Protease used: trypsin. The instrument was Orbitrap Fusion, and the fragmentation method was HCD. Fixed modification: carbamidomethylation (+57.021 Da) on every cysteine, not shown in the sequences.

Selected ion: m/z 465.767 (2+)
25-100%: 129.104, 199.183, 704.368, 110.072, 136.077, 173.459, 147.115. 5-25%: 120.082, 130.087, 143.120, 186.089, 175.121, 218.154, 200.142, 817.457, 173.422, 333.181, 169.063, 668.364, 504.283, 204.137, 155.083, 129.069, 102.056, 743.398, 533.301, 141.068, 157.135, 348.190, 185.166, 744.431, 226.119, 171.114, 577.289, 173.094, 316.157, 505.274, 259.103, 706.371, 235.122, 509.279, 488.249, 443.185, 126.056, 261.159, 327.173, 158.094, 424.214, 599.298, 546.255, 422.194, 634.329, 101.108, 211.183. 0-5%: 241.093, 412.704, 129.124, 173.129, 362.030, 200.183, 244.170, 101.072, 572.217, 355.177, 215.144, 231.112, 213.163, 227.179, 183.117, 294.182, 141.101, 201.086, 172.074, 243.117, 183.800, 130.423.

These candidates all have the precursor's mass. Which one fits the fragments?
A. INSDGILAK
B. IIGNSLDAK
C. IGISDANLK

B - IIGNSLDAK. The b and y ions that match come to 3 for A, 7 for B and 3 for C.

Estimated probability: 98%
Fragment annotation: {"101.11": "imm(K)", "129.10": "y1-H2O+", "130.09": "y1-NH3+", "147.12": "y1+", "199.18": "a2+", "200.14": "y2-H2O+", "218.15": "y2+", "227.18": "b2+", "316.16": "y3-NH3+", "333.18": "y3+", "533.30": "y5+", "704.37": "y7+", "817.46": "y8+"}